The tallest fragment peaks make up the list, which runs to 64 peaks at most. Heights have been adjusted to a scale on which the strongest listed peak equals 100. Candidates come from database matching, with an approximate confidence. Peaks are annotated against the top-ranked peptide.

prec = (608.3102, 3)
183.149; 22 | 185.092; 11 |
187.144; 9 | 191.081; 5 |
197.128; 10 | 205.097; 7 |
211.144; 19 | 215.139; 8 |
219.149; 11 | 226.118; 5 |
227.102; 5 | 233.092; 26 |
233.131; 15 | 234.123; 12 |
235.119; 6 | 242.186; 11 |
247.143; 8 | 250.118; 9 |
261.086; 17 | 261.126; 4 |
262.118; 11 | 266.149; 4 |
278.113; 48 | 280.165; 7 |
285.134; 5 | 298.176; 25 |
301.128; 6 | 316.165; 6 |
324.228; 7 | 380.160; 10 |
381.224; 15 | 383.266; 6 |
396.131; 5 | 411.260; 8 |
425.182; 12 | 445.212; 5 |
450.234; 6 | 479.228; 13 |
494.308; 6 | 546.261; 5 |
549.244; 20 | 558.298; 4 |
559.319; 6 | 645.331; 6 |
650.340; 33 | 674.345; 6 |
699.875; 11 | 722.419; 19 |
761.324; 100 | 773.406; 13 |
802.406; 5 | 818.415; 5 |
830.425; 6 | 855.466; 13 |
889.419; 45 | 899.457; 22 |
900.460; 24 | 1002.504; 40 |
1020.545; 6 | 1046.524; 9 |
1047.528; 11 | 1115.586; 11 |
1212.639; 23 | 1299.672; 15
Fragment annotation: y4 (549.244) | y6 (761.324) | y7 (889.419) | y7 2+ (445.212) | y8 (1002.504) | y9 (1115.586) | y9 2+ (558.298) | y10 (1212.639) | y11 (1299.672) | y11 2+ (650.340) | y12 2+ (699.875) | y13 2+ (773.406) | y14 2+ (830.425) | b2 (278.113) | b3 (425.182) | b2-NH3 (261.086) | a2 (250.118) | int PI-CO (183.149) | int SP (185.092) | int PI (211.144) | int FV-CO (219.149) | int NF-CO (234.123) | int IK (242.186) | int FV (247.143) | int NF (262.118) | int SPI-H2O (280.165) | int SPI (298.176) | int PII (324.228) | int SPII (411.260)
Candidate peptides:
1. YNFVSPIIKPDNMER 0.99
Chemical formula: C82H127N21O24S; Calculated monoisotopic mass: 1821.9084 Da; Explained intensity: 64%; Source protein: Magnesium-protoporphyrin IX monomethyl ester oxidative cyclase, 66 kDa subunit (bchE, H2VFK1); Position in protein: 400-414; Organism: Chlorobaculum tepidum; Precursor neutral mass: 1821.909 Da; Order not fixed by the main ion series: P10-D11, N12-R15
Probable co-eluting peptide: M[Oxidation]LTIYHFPQDEAALR, 3+, precursor 607.64. Ions: b2 (261.126) | y5 (559.319) | y6 (674.345) | y7 (802.406) | y8 (899.457) | y9 (1046.524)

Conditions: Material from Chlorobaculum tepidum TLS was analysed. enzyme=trypsin. Precursors were fragmented using HCD.